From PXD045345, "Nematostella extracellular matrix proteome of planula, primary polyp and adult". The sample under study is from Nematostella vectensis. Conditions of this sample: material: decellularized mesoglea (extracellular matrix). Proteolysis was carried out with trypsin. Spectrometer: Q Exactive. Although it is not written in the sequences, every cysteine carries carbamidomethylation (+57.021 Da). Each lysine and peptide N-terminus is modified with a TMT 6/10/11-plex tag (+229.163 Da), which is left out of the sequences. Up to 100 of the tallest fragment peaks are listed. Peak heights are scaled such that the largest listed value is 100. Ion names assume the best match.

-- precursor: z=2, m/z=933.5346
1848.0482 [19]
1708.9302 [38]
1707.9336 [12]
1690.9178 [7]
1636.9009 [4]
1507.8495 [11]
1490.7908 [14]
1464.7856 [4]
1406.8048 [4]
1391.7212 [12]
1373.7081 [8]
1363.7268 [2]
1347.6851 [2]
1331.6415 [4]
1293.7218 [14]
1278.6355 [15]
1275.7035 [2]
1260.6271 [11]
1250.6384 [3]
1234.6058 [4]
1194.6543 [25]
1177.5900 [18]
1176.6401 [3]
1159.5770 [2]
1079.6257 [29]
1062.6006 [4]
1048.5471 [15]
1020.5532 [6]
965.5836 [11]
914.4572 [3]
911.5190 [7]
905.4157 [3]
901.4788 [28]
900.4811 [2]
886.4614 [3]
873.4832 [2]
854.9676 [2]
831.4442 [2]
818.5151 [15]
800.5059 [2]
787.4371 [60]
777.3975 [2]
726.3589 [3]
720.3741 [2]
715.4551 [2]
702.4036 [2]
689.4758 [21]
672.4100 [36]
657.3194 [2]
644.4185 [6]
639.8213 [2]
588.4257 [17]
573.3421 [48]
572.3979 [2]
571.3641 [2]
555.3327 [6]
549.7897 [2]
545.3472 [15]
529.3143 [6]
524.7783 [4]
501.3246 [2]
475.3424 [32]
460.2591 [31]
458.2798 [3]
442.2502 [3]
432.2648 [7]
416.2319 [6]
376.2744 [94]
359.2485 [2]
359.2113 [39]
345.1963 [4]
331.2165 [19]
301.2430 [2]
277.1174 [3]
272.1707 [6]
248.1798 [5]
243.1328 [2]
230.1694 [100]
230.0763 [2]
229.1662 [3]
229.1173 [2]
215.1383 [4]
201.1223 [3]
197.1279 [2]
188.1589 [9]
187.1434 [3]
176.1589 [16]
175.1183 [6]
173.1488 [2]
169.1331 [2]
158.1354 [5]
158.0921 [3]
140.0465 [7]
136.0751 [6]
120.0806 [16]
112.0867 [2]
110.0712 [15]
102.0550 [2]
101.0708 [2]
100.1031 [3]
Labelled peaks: {"376.27": "y1", "475.34": "y2", "588.43": "y3", "689.48": "y4", "818.52": "y5", "965.58": "y6", "1079.63": "y7", "1194.65": "y8", "1293.72": "y9", "1406.80": "y10", "1507.85": "y11", "359.21": "b1", "460.26": "b2", "573.34": "b3", "672.41": "b4", "787.44": "b5", "901.48": "b6", "1048.55": "b7", "1177.59": "b8", "1278.64": "b9", "1391.72": "b10", "1490.79": "b11", "359.25": "y1-17", "800.51": "y5-18", "1062.60": "y7-17", "1176.64": "y8-18", "1275.70": "y9-18", "442.25": "b2-18", "555.33": "b3-18", "1159.58": "b8-18", "1260.63": "b9-18", "1373.71": "b10-18", "331.22": "a1", "432.26": "a2", "545.35": "a3", "644.42": "a4", "873.48": "a6", "1020.55": "a7", "1250.64": "a9", "1363.73": "a10", "187.14": "int(TL-28)", "197.13": "int(TL-18)", "215.14": "int(TL)", "230.08": "int(DN)", "277.12": "int(FE)", "102.06": "imm(E)", "120.08": "imm(F)", "230.17": "cleaved tag"}
Candidate sequences:
#1 ETLVDNFETLVK: very strong, 99%
Formula: C79[13C]8H142N16[15N]2O26
Error: -0.3 ppm
Share of listed intensity explained: 76%
Bonds covered: 11 of 11
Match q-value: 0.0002
Source protein: BEACH domain-containing protein (NEMVEDRAFT_v1g206862, A7S4X6)
Residues: 1472-1483
Observed mass: 1865.055 Da
Residues the ladder does not order: none